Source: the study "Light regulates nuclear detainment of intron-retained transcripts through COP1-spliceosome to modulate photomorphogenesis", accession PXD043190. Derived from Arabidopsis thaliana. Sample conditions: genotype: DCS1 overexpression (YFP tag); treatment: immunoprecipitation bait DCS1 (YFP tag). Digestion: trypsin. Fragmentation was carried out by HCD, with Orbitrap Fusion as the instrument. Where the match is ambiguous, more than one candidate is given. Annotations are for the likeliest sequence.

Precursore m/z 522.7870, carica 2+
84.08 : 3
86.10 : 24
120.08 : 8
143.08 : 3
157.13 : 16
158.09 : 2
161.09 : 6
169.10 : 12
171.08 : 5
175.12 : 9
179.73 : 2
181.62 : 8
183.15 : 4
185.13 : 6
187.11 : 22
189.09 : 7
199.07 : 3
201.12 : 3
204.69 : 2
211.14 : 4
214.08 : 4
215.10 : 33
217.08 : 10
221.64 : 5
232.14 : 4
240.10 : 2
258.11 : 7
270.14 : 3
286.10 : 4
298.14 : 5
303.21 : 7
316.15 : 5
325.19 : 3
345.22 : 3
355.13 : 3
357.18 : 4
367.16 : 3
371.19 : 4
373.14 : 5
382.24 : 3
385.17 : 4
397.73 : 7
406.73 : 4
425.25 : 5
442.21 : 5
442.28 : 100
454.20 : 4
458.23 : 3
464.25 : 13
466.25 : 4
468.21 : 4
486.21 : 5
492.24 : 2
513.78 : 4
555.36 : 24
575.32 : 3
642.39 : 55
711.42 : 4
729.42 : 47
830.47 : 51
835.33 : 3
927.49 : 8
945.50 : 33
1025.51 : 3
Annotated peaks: 442.28: y4; 642.39: y6; 830.47: y8; 729.42: y7; 215.10: b2; 945.50: y9; 86.10: imm L/I; 555.36: y5; 187.11: a2; 464.25: y9-18^2; 217.08: int(DT); 175.12: y1; 927.49: y9-18; 189.09: int(TS); 161.09: int(TS-28); 316.15: b3; 425.25: y4-17; 171.08: int(TS-18); 298.14: b3-18; 232.14: y2; 513.78: parent-18^2; 385.17: b4-18; 183.15: int(LP-28); 211.14: int(LP); 711.42: y7-18; 406.73: y8-18^2; 345.22: y3; 199.07: int(DT-18); 201.12: int(SL); 158.09: y1-17
Sequence: VDTSSLPLGR
How sure: 0.99
PTMs: none; Explained intensity: 76%; Backbone bonds with an ion: 9 of 9; Order taken from the database: none